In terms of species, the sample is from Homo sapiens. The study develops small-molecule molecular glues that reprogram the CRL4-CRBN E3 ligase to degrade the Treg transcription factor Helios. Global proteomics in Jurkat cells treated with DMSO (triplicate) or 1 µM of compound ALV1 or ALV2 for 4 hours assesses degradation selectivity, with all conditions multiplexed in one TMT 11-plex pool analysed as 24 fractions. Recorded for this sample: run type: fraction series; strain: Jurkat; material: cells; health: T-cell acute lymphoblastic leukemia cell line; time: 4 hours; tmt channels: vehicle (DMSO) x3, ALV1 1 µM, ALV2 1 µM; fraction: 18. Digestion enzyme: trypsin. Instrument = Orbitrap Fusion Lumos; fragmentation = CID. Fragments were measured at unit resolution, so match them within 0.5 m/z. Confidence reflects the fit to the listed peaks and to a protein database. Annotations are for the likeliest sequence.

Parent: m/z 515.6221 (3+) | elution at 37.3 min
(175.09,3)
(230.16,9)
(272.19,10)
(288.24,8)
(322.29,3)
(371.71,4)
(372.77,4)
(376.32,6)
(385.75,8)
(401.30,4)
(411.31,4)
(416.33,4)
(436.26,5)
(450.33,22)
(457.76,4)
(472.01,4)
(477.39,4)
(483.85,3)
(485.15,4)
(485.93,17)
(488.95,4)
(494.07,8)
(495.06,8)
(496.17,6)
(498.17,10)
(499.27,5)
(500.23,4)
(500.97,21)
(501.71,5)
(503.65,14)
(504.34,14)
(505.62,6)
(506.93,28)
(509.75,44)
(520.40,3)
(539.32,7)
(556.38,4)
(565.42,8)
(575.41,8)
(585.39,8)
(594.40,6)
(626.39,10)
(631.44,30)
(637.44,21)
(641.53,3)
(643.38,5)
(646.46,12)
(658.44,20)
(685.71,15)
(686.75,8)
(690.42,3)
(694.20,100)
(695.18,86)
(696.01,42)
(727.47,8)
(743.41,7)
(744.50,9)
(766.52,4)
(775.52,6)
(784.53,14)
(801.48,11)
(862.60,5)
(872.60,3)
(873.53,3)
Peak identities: 175.09 y1; 272.19 y2; 556.38 y4; 643.38 y5; 322.29 y5^2; 565.42 y10^2; 416.33 b1; 631.44 b3; 637.44 b9^2; 411.31 y3-NH3; 626.39 y5-NH3; 744.50 y6 or b4; 784.53 b5-NH3 or y7-NH3; 801.48 y7 or b5; 509.75 precursor-H2O^3
Suggested sequence: [+229.1629]-WSQLGTSQRPR
Chance of being right: 0.99
Chemical formula: C64[13C]4H110N21[15N]O19
Calculated monoisotopic mass: 1543.8422 Da
Bond coverage: 6 of 10
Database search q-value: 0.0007
Protein's organism: Homo sapiens
Observed mass: 1543.844 Da